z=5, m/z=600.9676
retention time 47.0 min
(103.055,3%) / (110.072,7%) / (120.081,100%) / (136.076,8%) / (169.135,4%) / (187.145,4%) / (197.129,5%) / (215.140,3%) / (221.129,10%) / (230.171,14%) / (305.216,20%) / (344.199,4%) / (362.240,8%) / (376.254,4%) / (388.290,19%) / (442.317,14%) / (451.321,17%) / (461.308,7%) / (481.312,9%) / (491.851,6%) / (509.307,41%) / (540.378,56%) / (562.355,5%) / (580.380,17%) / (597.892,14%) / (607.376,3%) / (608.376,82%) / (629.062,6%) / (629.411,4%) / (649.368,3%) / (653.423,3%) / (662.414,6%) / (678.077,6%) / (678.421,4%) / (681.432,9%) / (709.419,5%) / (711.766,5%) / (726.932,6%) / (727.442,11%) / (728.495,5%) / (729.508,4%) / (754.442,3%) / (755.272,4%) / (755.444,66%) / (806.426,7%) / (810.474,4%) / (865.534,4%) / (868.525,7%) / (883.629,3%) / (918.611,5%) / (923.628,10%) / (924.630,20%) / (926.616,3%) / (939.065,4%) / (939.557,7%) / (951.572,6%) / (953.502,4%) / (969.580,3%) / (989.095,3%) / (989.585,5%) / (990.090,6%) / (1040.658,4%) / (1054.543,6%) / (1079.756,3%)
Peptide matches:
#1 [+304.2071]-GFVFITFK[+304.2071]EEDPVK[+304.2071]K[+304.2071], 99%
Chemical formula: C118[13C]28H230N22[15N]8O35 | Calculated mass: 2999.7842 Da | Intensity explained: 73% | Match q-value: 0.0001 | Neutral mass: 2999.802 Da | Order not shown by the fragments: none
Interpreted peaks: 120.081: imm(F) | 169.135: internal PV-CO | 187.145: internal IT-CO | 197.129: internal PV | 215.140: internal IT | 305.216: whole tag | 362.240: b_1 | 442.317: y_2++ | 451.321: y_1 | 481.312: a_2 | 491.851: y_3++ | 509.307: b_2 | 540.378: y_4++ | 562.355: internal K[+304.2071]E | 580.380: a_3 | 597.892: y_5++ | 608.376: b_3 | 629.062: y_8+++ | 662.414: y_6++ | 678.077: y_9+++ | 681.432: internal TFK[+304.2071] | 709.419: internal FK[+304.2071]E | 711.766: y_10+++ | 726.932: y_7++ | 755.444: b_4 | 806.426: internal K[+304.2071]EED | 810.474: internal TFK[+304.2071]E | 868.525: b_5 | 883.629: y_2 | 951.572: b_6-H2O | 969.580: b_6 | 1079.756: y_4

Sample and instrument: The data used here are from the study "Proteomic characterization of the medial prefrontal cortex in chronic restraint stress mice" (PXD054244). Source organism: Mus musculus. Experimental condition: material: medial prefrontal cortex. Peptides were produced with trypsin as the protease. The data come from Orbitrap Fusion Lumos.